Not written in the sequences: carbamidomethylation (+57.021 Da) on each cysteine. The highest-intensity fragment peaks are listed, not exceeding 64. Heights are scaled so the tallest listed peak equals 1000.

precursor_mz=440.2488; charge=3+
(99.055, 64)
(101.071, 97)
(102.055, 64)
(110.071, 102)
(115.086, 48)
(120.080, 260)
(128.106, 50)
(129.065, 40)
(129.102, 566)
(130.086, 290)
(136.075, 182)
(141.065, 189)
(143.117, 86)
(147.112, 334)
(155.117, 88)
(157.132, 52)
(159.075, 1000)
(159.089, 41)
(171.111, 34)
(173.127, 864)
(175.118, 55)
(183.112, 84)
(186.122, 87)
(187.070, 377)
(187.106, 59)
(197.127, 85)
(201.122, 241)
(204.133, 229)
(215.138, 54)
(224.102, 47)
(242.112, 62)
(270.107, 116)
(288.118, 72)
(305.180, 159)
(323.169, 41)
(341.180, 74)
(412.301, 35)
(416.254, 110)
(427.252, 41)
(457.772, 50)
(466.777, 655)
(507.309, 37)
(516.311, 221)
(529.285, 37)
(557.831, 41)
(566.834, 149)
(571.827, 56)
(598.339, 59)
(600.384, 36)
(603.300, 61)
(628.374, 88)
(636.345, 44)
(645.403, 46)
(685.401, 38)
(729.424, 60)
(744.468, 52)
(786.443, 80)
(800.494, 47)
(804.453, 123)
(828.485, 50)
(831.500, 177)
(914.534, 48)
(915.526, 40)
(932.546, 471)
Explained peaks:
159.075	a2
466.777	y9++
129.102	y1-H2O
932.546	y9
187.070	b2
147.112	y1
130.086	y1-NH3
201.122	y4-NH3++
204.133	y2
516.311	y10++
831.500	y8
305.180	y3
566.834	y11++
270.107	b3-H2O
416.254	y8++
628.374	y6-NH3
186.122	y2-H2O
197.127	internal-IT-H2O
288.118	b3
187.106	y2-NH3
215.138	internal-IT
744.468	y7
457.772	y9-H2O++
914.534	y9-H2O
645.403	y6
557.831	y11-H2O++
915.526	y9-NH3
507.309	y10-H2O++
Interpretation: DATVTSVRAITGK (0.99)
Molecular formula: C55H99N17O20 | Theoretical neutral mass: 1317.7252 Da | Precursor mass error: -0.5 ppm | Share of listed intensity explained: 63% | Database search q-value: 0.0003 | Neutral mass: 1317.725 Da | Order not fixed by the main ion series: D1-A2, R8-I10

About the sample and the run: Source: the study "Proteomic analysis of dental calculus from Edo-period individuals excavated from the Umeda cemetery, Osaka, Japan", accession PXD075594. Experimental condition: organism: Homo sapiens; material: dental calculus (archaeological). The digestion used trypsin. The instrument was Q Exactive Plus, and the fragmentation method was HCD.